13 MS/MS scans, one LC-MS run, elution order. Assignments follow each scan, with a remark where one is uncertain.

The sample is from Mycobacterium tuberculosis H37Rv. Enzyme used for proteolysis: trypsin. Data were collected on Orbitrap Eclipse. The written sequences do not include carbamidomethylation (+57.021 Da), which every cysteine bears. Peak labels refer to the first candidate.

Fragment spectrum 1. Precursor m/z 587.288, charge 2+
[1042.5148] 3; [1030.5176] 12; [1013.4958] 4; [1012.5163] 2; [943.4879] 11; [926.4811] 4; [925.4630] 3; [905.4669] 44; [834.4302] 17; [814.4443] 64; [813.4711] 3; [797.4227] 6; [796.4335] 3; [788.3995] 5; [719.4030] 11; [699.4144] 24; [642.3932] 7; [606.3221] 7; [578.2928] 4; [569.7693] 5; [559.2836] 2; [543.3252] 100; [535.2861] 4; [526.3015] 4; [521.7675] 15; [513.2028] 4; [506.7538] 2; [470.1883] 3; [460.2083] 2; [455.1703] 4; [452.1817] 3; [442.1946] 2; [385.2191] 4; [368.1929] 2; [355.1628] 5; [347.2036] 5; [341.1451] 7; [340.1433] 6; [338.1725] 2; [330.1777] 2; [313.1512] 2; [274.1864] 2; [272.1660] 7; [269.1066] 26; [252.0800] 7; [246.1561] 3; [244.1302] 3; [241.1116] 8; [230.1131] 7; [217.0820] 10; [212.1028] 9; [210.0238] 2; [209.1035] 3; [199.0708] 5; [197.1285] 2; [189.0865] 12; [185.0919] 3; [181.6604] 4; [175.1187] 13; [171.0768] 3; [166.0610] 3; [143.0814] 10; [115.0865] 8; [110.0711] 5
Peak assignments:
y9	905.4669
b2	269.1066
y8	834.4302
y10^2	521.7675
y1	175.1187
y7	719.4030
a2	241.1116
y6	606.3221
b3	340.1433
imm(H)	110.0711
b4	455.1703
y5	535.2861
internal-AAT	244.1302
Putative peptide: MHADLAATTSR
Confidence: firm
Probable second peptide in the scan: AASENGVPVTAR [z=2] - b2 143.0814, b3 230.1131, y2 246.1561, y3 347.2036, y5 543.3252, y6 642.3932, y7 699.4144

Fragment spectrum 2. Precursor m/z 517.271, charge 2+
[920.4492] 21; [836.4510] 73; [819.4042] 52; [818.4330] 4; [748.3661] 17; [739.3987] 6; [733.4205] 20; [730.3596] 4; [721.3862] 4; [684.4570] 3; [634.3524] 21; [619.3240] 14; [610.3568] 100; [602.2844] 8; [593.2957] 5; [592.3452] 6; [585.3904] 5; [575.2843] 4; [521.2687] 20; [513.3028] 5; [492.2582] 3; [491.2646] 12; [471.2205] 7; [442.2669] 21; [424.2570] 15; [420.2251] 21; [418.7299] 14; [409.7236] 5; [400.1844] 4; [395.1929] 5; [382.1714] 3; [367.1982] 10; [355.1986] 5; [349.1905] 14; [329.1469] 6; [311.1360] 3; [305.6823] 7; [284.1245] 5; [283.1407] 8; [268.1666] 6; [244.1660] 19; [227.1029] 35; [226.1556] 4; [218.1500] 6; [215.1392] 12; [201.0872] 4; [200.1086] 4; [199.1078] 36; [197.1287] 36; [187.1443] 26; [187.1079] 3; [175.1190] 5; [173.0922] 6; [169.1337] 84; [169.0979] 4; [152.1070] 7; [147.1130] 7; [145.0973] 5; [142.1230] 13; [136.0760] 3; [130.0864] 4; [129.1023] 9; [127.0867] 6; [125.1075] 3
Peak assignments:
y8	819.4042
b2-18	197.1287
a2	187.1443
y9	920.4492
y4	420.2251
y7	748.3661
y6	619.3240
y3	349.1905
y5	491.2646
b2	215.1392
y1-18	129.1023
y1	147.1130
b3-18	268.1666
y2	218.1500
internal-AEQ	329.1469
y7-18	730.3596
internal-AEQA	400.1844
y1-17	130.0864
internal-AEQ-18	311.1360
Putative peptide: LTAEQAAMAK
Confidence: firm

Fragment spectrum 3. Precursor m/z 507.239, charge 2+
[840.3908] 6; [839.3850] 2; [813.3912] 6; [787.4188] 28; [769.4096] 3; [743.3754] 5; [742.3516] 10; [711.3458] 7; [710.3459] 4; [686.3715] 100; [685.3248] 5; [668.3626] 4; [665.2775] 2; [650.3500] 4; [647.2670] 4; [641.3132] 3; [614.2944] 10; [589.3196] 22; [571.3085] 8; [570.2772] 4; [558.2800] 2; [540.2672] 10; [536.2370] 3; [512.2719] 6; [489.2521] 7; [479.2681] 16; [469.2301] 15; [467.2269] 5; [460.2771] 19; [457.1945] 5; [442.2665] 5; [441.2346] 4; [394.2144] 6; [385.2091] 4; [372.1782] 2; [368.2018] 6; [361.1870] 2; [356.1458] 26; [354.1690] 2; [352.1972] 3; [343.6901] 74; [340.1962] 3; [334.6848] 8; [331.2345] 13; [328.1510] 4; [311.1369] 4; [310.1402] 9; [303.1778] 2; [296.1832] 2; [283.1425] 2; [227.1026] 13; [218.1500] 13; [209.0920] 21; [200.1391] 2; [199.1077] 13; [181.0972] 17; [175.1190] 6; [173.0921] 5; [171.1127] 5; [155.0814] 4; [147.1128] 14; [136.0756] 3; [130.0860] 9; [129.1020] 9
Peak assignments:
y4	614.2944
y6	742.3516
y7	813.3912
y1	175.1190
y3	467.2269
a2	173.0921
y5	685.3248
b4-18	311.1369
imm(Y)	136.0756
Putative peptide: EAAGAFYER
Confidence: good
Probable second peptide in the scan: EPTPEELAK [z=2] - y1 147.1128, y2 218.1500, b2 227.1026, b3 328.1510, y3 331.2345, y4 460.2771, y5 589.3196, y6 686.3715, y7 787.4188

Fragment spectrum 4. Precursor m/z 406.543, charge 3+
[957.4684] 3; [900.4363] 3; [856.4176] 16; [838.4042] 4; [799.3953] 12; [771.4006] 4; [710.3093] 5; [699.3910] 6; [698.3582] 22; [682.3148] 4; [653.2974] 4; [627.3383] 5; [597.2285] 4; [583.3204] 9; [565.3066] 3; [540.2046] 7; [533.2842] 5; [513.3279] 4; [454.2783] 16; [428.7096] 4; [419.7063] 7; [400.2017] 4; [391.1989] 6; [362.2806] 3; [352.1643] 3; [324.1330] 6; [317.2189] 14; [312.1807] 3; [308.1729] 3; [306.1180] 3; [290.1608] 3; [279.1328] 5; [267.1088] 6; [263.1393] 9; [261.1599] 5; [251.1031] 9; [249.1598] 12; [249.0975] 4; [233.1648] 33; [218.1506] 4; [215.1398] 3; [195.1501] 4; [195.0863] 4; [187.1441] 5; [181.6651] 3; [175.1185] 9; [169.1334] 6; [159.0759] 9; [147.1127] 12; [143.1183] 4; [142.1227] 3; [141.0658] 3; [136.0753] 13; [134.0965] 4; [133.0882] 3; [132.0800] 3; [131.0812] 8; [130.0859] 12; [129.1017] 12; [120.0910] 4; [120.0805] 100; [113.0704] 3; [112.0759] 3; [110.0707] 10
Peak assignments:
imm(F)	120.0805
a2	233.1648
y8	856.4176
y4	454.2783
y3	317.2189
y1	147.1127
y1-18	129.1017
y1-17	130.0859
y7	799.3953
imm(H)	110.0707
internal-TG	159.0759
y5	583.3204
internal-TG-28	131.0812
y8-18^2	419.7063
internal-EHG	324.1330
internal-EH	267.1088
y7-18^2	391.1989
b2	261.1599
internal-LT-28	187.1441
y7^2	400.2017
internal-EH-18	249.0975
y8-18	838.4042
y8^2	428.7096
internal-HG	195.0863
y5-18	565.3066
internal-EHG-18	306.1180
internal-HGL	308.1729
y9	957.4684
internal-LT	215.1398
internal-TG-18	141.0658
Putative peptide: FLTGTDEHGLK
Confidence: firm

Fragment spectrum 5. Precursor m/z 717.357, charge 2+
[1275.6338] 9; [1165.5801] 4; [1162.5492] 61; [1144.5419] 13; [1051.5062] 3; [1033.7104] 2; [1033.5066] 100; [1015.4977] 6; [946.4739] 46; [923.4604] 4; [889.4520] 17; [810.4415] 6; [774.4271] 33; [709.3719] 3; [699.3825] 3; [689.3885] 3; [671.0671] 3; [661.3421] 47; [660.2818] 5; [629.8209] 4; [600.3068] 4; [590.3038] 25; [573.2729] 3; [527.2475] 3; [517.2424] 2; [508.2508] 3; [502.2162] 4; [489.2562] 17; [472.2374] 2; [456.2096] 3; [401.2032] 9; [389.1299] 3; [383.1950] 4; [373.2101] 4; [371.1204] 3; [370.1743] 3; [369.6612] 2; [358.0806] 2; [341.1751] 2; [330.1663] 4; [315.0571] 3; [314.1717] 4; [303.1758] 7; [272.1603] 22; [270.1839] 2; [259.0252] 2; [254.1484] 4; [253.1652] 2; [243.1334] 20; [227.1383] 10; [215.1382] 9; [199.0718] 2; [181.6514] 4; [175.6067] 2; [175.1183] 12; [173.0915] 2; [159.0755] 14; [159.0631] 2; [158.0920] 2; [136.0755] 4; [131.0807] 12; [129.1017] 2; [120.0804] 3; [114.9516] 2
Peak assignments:
y9	1033.5066
y10	1162.5492
y5	661.3421
y8	946.4739
y6	774.4271
y4	590.3038
b3	272.1603
internal-LE	243.1334
y7	889.4520
y3	489.2562
b2	159.0755
y10-18	1144.5419
a2	131.0807
y1	175.1183
internal-LE-28	215.1382
y11	1275.6338
b4	401.2032
y2	303.1758
y9-18	1015.4977
b7	660.2818
b4-18	383.1950
a4	373.2101
internal-LES	330.1663
b3-18	254.1484
internal-ALE	314.1717
y9-18^2	508.2508
y4-17	573.2729
b6-18	527.2475
internal-ESGD	389.1299
internal-AT	173.0915
y1-17	158.0920
Putative peptide: SALESGDIATWQR
Confidence: firm

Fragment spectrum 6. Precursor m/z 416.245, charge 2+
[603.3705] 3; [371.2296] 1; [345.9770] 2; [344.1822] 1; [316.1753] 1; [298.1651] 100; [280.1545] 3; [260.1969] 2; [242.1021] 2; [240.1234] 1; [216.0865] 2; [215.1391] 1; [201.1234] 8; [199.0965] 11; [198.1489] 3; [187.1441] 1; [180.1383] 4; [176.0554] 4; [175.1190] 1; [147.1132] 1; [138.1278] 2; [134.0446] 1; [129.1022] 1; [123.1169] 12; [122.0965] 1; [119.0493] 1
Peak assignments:
a2	201.1234
y5	603.3705
y2	260.1969
y3-18	371.2296
y1	147.1132
y1-18	129.1022
Putative peptide: DLTLELK
Confidence: good

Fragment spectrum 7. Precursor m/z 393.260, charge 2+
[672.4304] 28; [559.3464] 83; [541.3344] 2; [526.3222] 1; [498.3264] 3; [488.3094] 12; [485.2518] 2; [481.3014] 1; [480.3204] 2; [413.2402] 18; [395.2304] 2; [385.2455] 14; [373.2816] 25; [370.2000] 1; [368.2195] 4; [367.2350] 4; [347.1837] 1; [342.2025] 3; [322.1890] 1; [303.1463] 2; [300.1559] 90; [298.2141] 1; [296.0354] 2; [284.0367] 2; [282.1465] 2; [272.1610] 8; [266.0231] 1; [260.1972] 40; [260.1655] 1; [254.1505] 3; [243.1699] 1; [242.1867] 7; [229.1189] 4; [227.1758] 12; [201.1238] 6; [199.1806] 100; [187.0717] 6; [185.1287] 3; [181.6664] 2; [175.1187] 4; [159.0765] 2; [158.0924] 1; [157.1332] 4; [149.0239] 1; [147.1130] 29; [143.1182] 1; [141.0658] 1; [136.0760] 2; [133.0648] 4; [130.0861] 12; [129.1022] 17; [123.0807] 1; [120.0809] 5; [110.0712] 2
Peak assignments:
a2	199.1806
internal-IAD	300.1559
y5	559.3464
y2	260.1972
y1	147.1130
y6	672.4304
y3	373.2816
b4	413.2402
y1-18	129.1022
a4	385.2455
y4	488.3094
b2	227.1758
y1-17	130.0861
y2-18	242.1867
internal-DL-28	201.1238
internal-AD	187.0717
internal-DL	229.1189
internal-IA-28	157.1332
internal-DLL	342.2025
internal-IA	185.1287
a5	498.3264
y5-18	541.3344
internal-AD-28	159.0765
b4-18	395.2304
b5	526.3222
y2-17	243.1699
b3	298.2141
Putative peptide: LIADLLK
Confidence: tentative
Could also be: LLADLLK [tentative]
I/L variants: identical fragment masses.

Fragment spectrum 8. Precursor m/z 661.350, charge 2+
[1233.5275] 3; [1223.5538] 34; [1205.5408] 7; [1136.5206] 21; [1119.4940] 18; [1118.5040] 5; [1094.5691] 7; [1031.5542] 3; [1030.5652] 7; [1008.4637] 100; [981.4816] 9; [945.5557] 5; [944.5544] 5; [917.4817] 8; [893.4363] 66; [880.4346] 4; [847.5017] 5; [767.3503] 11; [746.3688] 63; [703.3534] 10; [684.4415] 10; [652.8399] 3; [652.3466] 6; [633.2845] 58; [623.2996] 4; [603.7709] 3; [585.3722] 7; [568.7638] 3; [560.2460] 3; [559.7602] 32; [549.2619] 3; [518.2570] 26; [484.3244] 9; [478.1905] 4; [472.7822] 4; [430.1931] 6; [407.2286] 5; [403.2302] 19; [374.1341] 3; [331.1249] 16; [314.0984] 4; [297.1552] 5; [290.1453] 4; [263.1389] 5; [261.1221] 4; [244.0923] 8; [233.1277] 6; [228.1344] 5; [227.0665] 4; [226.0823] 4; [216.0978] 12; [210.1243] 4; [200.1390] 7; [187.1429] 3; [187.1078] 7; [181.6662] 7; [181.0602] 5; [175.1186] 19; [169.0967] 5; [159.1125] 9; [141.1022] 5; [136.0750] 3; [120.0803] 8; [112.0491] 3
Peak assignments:
y1	175.1186
y7	767.3503
y7-64	703.3534
y9	981.4816
imm(F)	120.0803
y9-64	917.4817
y10-64	1030.5652
a2	200.1390
y10	1094.5691
p-18^2	652.3466
b2	228.1344
y5	623.2996
y8	880.4346
b2-18	210.1243
p-17^2	652.8399
Putative peptide: QVITLGSPFGM[+15.9949]R
Confidence: good
Probable second peptide in the scan: VSQDFLDDLDR [z=2] - b2 187.1078, y2 290.1453, y3 403.2302, b4 430.1931, y4 518.2570, y5 633.2845, y6 746.3688, y7 893.4363, y8 1008.4637, y9 1136.5206, y10 1223.5538

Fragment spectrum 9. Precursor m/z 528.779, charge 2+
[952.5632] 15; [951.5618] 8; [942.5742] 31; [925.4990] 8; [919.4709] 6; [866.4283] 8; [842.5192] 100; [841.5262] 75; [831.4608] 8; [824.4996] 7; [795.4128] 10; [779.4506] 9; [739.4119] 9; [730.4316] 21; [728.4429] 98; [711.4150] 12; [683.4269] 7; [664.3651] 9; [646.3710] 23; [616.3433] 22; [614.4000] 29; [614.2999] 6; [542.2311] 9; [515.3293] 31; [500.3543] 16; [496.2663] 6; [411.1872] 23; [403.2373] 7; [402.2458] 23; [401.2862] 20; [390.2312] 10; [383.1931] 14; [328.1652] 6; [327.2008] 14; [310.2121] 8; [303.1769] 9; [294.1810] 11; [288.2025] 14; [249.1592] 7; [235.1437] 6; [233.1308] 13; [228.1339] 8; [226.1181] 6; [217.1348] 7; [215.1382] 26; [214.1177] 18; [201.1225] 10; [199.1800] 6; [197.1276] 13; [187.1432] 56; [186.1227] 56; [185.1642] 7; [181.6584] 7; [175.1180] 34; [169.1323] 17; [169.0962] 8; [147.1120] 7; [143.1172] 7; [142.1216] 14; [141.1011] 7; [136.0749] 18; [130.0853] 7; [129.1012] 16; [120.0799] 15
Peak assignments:
y1	175.1180
y5	515.3293
b4	411.1872
y4	402.2458
y6	646.3710
a4	383.1931
y3	303.1769
b5	542.2311
Putative peptide: [-17.0265]-QADLMIVAGR
Confidence: good
Probable second peptide in the scan: LTINNVLLR [z=2] - b2 215.1382, y2 288.2025, y3 401.2862, y4 500.3543, y5 614.4000, y6 728.4429, y7 841.5262, y8 942.5742

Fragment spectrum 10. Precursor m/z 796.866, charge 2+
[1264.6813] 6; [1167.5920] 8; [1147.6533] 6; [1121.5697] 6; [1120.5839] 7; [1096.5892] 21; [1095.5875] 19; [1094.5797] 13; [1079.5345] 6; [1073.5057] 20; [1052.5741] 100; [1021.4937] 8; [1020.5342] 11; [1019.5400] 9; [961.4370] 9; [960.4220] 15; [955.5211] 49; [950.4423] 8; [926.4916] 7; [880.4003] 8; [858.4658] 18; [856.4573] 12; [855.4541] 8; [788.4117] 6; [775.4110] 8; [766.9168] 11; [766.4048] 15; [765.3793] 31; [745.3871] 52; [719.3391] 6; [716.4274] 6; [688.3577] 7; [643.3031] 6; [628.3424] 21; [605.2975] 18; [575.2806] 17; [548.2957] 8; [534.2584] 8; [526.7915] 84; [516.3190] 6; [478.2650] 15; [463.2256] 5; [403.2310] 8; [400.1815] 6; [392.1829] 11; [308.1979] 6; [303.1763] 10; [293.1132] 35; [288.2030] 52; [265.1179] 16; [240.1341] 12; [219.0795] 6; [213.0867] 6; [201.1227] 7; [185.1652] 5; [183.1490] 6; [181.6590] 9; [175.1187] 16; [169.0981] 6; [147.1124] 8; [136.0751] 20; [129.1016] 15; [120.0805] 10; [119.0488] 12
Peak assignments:
y5	628.3424
y9	1073.5057
y1	175.1187
y8	960.4220
y2	303.1763
b2	219.0795
Putative peptide: AM[+15.9949]MGILGCDPLDQR
Confidence: fair
Could also be: AMM[+15.9949]GILGCDPLDQR [speculative]
The peaks do not settle the modification site.
Probable second peptide in the scan: YEVAAAGGVDTTSDPPIGLGDDLR [z=3] - y2 288.2030, b2 293.1132, b3 392.1829, y3 403.2310, b5 534.2584, y5 575.2806, b6 605.2975, y6 688.3577, b8 719.3391, y7 745.3871, y8 858.4658, y9 955.5211, y10 1052.5741

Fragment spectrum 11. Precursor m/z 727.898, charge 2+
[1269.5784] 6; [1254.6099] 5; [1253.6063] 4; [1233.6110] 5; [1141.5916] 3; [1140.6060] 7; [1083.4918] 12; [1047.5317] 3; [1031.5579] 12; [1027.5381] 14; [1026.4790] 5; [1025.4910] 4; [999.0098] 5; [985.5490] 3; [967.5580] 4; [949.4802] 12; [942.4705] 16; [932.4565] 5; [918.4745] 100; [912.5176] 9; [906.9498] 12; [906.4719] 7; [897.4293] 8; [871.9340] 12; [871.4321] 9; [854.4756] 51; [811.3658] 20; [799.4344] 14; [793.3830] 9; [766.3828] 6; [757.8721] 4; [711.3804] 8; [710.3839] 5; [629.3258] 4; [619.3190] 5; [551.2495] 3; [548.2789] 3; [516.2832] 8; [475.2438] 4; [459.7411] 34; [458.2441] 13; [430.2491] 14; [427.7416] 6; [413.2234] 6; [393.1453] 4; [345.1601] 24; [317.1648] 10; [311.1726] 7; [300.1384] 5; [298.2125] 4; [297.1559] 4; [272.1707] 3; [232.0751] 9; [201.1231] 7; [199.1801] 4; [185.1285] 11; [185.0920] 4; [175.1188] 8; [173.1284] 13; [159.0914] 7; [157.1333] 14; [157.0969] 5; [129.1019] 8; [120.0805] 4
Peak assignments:
y9	1027.5381
y7	799.4344
y8	912.5176
y1	175.1188
y6-17	711.3804
y10	1140.6060
b7-17	710.3839
b3-18	297.1559
y5	629.3258
y2	272.1707
Putative peptide: VSQLDIAVDEIPR
Confidence: good
Probable second peptide in the scan: SPWGEMFASTGQR [z=2] - b2 185.0920, y5 548.2789, y6 619.3190, y7 766.3828, y8 897.4293, y10 1083.4918

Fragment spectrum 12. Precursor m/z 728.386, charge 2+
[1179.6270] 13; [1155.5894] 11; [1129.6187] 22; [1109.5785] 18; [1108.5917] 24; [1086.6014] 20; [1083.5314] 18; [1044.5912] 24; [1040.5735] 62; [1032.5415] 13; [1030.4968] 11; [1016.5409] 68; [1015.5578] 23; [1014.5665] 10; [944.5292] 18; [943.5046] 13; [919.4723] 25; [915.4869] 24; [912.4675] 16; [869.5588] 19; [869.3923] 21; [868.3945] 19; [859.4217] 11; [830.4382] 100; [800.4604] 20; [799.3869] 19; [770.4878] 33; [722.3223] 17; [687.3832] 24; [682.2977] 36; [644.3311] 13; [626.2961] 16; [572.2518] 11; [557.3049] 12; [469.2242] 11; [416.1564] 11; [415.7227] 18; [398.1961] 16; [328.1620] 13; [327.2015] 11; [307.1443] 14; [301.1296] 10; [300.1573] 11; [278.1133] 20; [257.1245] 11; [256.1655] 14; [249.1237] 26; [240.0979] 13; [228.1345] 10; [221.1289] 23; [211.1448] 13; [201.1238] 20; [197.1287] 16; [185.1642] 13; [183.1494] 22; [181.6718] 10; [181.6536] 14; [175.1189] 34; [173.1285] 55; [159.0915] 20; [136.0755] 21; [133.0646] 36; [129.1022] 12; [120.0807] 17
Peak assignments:
y1	175.1189
b2	249.1237
y10	1108.5917
y10-64	1044.5912
a2	221.1289
imm(Y)	136.0755
y7	799.3869
imm(F)	120.0807
y8	912.4675
y4	572.2518
Putative peptide: TFVPVIAGVSYM[+15.9949]R
Confidence: good
Probable second peptide in the scan: GVVIAAISVSGPIDR [z=2] - b3 256.1655, y5 557.3049, y8 830.4382, y10 1014.5665

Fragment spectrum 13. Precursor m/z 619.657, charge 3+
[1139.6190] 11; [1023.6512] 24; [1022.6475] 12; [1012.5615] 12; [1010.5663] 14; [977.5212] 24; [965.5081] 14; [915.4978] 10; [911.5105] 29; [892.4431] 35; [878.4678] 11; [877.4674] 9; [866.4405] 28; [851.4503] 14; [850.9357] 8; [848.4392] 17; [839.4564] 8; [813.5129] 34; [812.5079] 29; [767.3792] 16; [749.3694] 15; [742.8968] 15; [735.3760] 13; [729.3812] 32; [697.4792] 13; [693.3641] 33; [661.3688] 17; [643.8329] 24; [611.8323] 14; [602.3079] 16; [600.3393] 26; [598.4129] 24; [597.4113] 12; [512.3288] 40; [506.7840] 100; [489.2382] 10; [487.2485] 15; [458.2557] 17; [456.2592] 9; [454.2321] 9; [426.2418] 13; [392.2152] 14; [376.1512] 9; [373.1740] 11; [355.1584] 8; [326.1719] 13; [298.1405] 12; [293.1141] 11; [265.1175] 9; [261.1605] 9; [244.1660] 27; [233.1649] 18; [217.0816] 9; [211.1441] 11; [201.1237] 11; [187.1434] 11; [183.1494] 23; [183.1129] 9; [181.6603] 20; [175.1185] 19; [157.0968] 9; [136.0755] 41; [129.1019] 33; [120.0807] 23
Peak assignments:
y5-17	512.3288
a2	129.1019
y13^2	693.3641
y9	911.5105
y12^2	643.8329
y1	175.1185
y13-64^2	661.3688
y14^2	742.8968
y10	1010.5663
y12-64^2	611.8323
b4	373.1740
y11	1139.6190
internal-VM[+15.9949]E	376.1512
b2	157.0968
y9^2	456.2592
b5-18	454.2321
b4-18	355.1584
y16^2	850.9357
Putative peptide: GVDTVVM[+15.9949]EVSSHALALGR
Confidence: good